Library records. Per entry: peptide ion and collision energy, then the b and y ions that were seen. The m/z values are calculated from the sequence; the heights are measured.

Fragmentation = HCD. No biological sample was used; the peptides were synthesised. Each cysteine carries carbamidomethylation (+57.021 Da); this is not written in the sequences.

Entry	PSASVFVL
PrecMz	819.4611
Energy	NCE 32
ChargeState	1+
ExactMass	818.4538
185.092 = 0.25 [b2]
256.129 = 0.53 [b3]
343.161 = 1.00 [b4]
442.230 = 0.44 [b5]
589.298 = 0.75 [b6]
688.366 = 0.31 [b7]

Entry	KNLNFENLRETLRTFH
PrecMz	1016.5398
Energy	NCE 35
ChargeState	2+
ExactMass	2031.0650
156.077 = 1.00 [y1]
303.145 = 0.18 [y2]
356.229 = 0.18 [b3]
404.193 = 0.18 [y3]
643.852 = 0.18 [y10++]
774.426 = 0.18 [y6]
781.907 = 0.09 [y12++]
814.947 = 0.36 [b13++]
865.471 = 0.09 [b14++]
895.471 = 0.09 [y14++]
903.468 = 0.18 [y7]
939.005 = 0.36 [b15++]

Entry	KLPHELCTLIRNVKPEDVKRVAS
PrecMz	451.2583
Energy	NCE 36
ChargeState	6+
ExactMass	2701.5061
106.050 = 0.23 [y1]
177.087 = 0.05 [y2]
238.653 = 0.06 [b4++]
242.186 = 0.05 [b2]
280.679 = 0.05 [y5++]
303.174 = 0.06 [b5++]
330.214 = 1.00 [y6++]
334.186 = 0.07 [y9+++]
339.239 = 0.01 [b3]
359.716 = 0.05 [b6++]
387.727 = 0.05 [y7++]
432.257 = 0.22 [y4]
439.731 = 0.04 [b7++]
476.298 = 0.04 [b4]
490.255 = 0.02 [b8++]
492.610 = 0.02 [b12+++]
499.955 = 0.01 [y13+++]
500.775 = 0.67 [y9++]
537.649 = 0.11 [y14+++]
560.352 = 0.29 [y5]
564.822 = 0.02 [y10++]
575.344 = 0.09 [y15+++]
605.341 = 0.04 [b5]
609.027 = 0.10 [y16+++]
659.420 = 0.06 [y6]
662.370 = 0.07 [y17+++]
743.079 = 0.01 [y19+++]
774.447 = 0.11 [y7]
787.945 = 0.01 [b13++]
903.489 = 0.06 [y8]
1000.542 = 0.07 [y9]

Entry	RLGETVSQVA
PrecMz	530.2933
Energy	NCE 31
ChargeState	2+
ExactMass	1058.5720
189.123 = 0.17 [y2]
279.156 = 0.02 [b5++]
328.690 = 0.09 [b6++]
372.206 = 0.08 [b7++]
436.235 = 0.02 [b8++]
456.257 = 0.04 [b4]
485.769 = 0.04 [b9++]
557.304 = 0.23 [b5]
656.373 = 0.36 [b6]
743.405 = 0.12 [b7]
871.463 = 1.00 [b8]